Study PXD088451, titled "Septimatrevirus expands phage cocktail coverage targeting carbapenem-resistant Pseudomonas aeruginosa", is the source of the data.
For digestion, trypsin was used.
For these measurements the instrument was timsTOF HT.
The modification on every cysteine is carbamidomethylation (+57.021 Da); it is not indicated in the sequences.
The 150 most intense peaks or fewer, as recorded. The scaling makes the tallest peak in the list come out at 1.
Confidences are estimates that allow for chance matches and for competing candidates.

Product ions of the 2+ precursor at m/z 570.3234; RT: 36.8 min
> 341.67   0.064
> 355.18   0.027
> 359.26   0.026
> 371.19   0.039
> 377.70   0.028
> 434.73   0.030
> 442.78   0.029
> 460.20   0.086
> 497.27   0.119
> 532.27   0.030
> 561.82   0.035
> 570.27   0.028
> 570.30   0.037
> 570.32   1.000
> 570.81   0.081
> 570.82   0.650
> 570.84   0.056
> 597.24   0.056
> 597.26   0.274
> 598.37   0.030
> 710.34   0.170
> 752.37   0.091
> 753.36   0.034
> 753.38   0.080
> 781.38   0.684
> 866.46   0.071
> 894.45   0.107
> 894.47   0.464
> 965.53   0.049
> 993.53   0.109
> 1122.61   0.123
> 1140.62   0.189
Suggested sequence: MRGN[Deamidated]HIALVK (very likely)
Modifications: deamidation on N4
Error: +3.6 ppm
Backbone bonds with an ion: 6 of 9
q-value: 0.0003
From protein: Virion protein (A0A6M4B745)
Residues: 155-164
Order not shown by the fragments: M1-N4
Ions assigned: 359.26 = y3; 460.20 = b4; 497.27 = b9^2; 570.32 = parent^2; 570.82 = parent^2 iso1; 597.26 = b5; 710.34 = b6; 781.38 = b7; 894.47 = b8; 965.53 = a9; 993.53 = b9